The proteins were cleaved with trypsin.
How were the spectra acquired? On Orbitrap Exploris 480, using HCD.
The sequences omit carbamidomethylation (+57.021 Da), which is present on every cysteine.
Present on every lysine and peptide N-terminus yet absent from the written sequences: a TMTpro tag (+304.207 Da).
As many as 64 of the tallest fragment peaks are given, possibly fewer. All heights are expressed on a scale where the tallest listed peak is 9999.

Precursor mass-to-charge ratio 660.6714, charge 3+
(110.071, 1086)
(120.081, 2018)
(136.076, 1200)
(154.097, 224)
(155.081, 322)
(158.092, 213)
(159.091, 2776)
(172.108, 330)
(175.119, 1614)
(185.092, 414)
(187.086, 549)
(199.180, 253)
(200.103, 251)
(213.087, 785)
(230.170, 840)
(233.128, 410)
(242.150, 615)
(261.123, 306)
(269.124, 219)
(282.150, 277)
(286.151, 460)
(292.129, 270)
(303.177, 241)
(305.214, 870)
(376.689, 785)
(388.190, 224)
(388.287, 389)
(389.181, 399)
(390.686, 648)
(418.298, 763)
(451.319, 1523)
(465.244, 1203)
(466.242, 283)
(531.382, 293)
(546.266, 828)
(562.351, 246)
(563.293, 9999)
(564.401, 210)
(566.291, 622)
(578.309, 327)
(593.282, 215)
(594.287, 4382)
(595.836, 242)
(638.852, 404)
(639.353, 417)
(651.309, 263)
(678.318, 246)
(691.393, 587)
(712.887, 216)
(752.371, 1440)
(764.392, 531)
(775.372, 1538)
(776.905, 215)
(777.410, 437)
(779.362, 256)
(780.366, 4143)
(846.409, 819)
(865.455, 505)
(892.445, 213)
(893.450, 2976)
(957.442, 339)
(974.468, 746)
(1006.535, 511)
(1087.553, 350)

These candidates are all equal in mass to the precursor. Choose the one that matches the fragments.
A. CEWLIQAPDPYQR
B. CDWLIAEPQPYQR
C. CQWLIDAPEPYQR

Option A: CEWLIQAPDPYQR. Matched b and y ions: 16 for A, 6 for B and 6 for C.

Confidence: 0.99
Peak assignments:
  175.119 y1
  303.177 y2
  466.242 y3
  563.293 y4
  282.150 y4^2
  678.318 y5
  775.372 y6
  388.190 y6^2
  846.409 y7
  974.468 y8
  1087.553 y9
  465.244 b1
  594.287 b2
  780.366 b3
  893.450 b4
  1006.535 b5
  158.092 y1-NH3
  286.151 y2-NH3
  546.266 y4-NH3
  957.442 y8-NH3
  566.291 a2
  752.371 a3
  865.455 a4
  172.108 internal QA-CO
  185.092 internal PD-CO
  200.103 internal QA
  213.087 internal PD
  233.128 internal PY-CO
  242.150 internal IQ
  261.123 internal PY
  292.129 internal YQ
  389.181 internal PYQ
  136.076 imm. Y
  159.091 imm. W
  305.214 cleaved tag